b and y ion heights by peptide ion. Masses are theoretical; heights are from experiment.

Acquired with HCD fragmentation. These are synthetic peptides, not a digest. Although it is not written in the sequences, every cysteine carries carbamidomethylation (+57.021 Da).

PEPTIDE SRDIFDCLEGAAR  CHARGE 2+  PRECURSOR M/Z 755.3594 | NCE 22
<pre>
734.347; 999 b6
776.372; 999 y7
374.215; 260 y4
1136.504; 150 b9
175.119; 110 y1
359.167; 110 b3
1151.551; 110 y10
244.140; 90 b2
891.399; 80 y8
1266.578; 70 y11
1335.600; 60 b12
246.156; 50 y2
619.320; 50 b5
1038.467; 50 y9
472.251; 30 b4
597.266; 30 b10++
1007.461; 30 b8
1264.563; 20 b11
</pre>

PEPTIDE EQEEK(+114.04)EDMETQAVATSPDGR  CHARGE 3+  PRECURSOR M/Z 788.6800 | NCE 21
<pre>
703.337; 999 y7
632.300; 619 y6
802.405; 569 y8
781.817; 529 b12++
873.442; 320 y9
531.252; 300 y5
444.220; 270 y4
831.352; 210 b13++
866.870; 180 b14++
746.299; 170 b11++
1262.484; 120 b9
917.394; 100 b15++
1001.501; 90 y10
258.108; 80 b2
924.923; 80 y16++
758.332; 70 b5
1053.966; 70 y18++
232.140; 60 y2
551.778; 50 y11++
</pre>

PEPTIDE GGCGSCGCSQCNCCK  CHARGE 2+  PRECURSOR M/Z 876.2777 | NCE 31
<pre>
1173.390; 999 y9
741.248; 879 y5
956.338; 659 y7
1333.421; 509 y10
467.174; 420 y3
307.143; 400 y2
581.217; 380 y4
1116.369; 350 y8
1477.474; 340 y12
275.081; 330 b3
1420.453; 250 y11
869.306; 230 y6
419.134; 170 b5
667.214; 150 y10++
819.256; 150 y13++
147.113; 140 y1
739.241; 90 y12++
796.217; 80 b8
579.165; 70 b6
</pre>

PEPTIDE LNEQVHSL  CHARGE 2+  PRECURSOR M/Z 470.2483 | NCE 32
<pre>
356.193; 999 y3
826.405; 599 y7
712.362; 480 y6
228.134; 370 b2
110.071; 340 immonium H
455.261; 280 y4
357.177; 180 b3
132.102; 150 y1
219.134; 140 y2
808.395; 140 b7
583.320; 120 y5
721.363; 50 b6
</pre>

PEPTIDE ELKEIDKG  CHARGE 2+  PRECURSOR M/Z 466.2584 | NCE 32
<pre>
689.383; 999 y6
561.288; 769 y5
204.134; 729 y2
319.161; 480 y3
345.195; 370 y6++
432.245; 370 y4
371.229; 230 b3
401.737; 220 y7++
500.271; 150 b4
</pre>

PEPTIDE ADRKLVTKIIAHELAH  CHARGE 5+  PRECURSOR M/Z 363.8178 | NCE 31
<pre>
156.077; 999 y1
303.653; 679 y5++
339.172; 480 y6++
227.114; 360 y2
395.714; 350 y7++
469.241; 230 y4
340.198; 170 y3
471.267; 170 b4
456.785; 140 b8++
606.299; 140 y5
677.337; 140 y6
584.352; 100 b5
683.420; 100 b6
292.679; 70 b5++
342.214; 70 b6++
343.172; 70 b3
513.327; 70 b9++
187.071; 60 b2
516.303; 40 y9++
784.468; 40 b7
790.421; 40 y7
342.554; 30 b9+++
378.221; 30 y10+++
392.737; 30 b7++
566.827; 30 y10++
236.137; 20 b4++
411.243; 20 y11+++
449.614; 20 b12+++
903.505; 20 y8
344.538; 10 y9+++
569.869; 10 b10++
</pre>

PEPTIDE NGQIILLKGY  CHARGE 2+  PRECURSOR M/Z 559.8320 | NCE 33
<pre>
300.130; 999 b3
367.198; 889 y3
706.450; 480 y6
593.366; 400 y5
480.282; 390 y4
413.214; 270 b4
819.534; 210 y7
172.072; 200 b2
182.081; 130 y1
239.103; 130 y2
526.298; 80 b5
639.382; 40 b6
353.729; 20 y6++
937.583; 20 b9
947.592; 20 y8
1004.614; 20 y9
752.466; 10 b7
</pre>

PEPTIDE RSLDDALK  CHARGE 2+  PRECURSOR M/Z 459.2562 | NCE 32
<pre>
587.278; 999 b5
658.315; 849 b6
147.113; 460 y1
771.400; 330 b7
472.251; 230 b4
260.197; 140 y2
674.372; 120 y6
331.234; 110 y3
446.261; 70 y4
244.140; 20 b2
294.143; 20 b5++
357.224; 20 b3
561.288; 20 y5
761.404; 20 y7
</pre>

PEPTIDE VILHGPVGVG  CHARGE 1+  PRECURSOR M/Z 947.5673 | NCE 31
<pre>
622.331; 999 y7
520.324; 769 b5
463.303; 749 b4
485.272; 470 y6
872.535; 460 b9
773.467; 350 b8
716.445; 340 b7
735.415; 290 y8
428.250; 270 y5
213.160; 120 b2
617.377; 60 b6
326.244; 50 b3
848.499; 50 y9
</pre>

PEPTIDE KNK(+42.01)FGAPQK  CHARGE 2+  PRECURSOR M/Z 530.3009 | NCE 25
<pre>
931.500; 999 y8
688.378; 689 b6
372.224; 569 y3
913.489; 430 b8
147.113; 340 y1
647.351; 320 y6
817.457; 240 y7
500.283; 220 y5
560.319; 150 b4
466.253; 120 y8++
243.145; 100 b2
413.251; 80 b3
785.430; 50 b7
393.219; 40 b7++
275.171; 30 y2
617.341; 30 b5
</pre>

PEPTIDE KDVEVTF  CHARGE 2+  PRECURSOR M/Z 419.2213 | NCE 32
<pre>
166.086; 999 y1
267.134; 250 y2
571.309; 240 b5
472.240; 210 b4
244.129; 160 b2
343.198; 140 b3
672.356; 60 b6
</pre>